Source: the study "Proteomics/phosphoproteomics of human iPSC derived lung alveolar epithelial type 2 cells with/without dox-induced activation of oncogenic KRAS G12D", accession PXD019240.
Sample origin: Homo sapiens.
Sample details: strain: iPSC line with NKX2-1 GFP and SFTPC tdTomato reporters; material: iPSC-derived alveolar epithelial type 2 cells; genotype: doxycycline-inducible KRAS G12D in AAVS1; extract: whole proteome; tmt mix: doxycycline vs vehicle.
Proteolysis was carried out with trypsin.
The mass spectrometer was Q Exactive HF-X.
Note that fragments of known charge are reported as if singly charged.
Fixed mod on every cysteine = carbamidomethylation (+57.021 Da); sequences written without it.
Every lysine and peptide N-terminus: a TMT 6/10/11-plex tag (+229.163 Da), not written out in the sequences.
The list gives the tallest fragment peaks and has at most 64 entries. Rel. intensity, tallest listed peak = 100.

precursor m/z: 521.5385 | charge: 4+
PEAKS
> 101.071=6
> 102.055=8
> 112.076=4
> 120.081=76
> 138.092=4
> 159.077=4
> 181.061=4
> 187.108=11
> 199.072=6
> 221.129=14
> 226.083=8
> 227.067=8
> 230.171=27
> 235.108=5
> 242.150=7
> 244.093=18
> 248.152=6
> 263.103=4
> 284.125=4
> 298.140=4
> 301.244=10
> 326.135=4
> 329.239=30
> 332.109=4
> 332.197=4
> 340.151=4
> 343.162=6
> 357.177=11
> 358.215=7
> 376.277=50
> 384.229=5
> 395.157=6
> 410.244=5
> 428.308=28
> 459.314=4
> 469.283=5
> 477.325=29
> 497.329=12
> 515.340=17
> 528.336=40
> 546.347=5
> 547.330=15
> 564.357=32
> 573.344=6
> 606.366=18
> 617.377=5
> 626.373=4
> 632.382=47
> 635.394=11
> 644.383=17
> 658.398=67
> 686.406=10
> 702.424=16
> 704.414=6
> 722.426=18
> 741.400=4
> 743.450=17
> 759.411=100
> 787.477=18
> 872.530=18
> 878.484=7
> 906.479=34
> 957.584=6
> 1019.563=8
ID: VVSEDFLQDVSASTK
How sure: 99%
Molecular formula: C86[13C]8H153N19[15N]2O31; Error: -0.1 ppm; Bonds covered: 12 of 14; Species: Homo sapiens; Precursor neutral mass: 2082.125 Da; Order not shown by the fragments: Q8-V10
Assigned peaks: Imm-Q = 101.071 | Imm-E = 102.055 | Imm-F = 120.081 | int. SA = 159.077 | int. VS = 187.108 | cleaved tag = 230.171 | int. DF-CO = 235.108 | int. LQ = 242.150 | int. QD = 244.093 | int. DF = 263.103 | a(1) = 301.244 | b(1) = 329.239 | int. SED = 332.109 | int. QDV = 343.162 | int. LQD = 357.177 | y(1) = 376.277 | b(2) = 428.308 | y(2)-H2O = 459.314 | y(2) = 477.325 | b(3)-H2O = 497.329 | b(3) = 515.340 | y(3)-H2O = 546.347 | y(3)-NH3 = 547.330 | y(3) = 564.357 | y(4)-H2O = 617.377 | b(4)-H2O = 626.373 | y(4) = 635.394 | b(4) = 644.383 | y(5)-H2O = 704.414 | y(5) = 722.426 | b(5)-H2O = 741.400 | b(5) = 759.411 | a(6) = 878.484 | b(6) = 906.479 | b(7) = 1019.563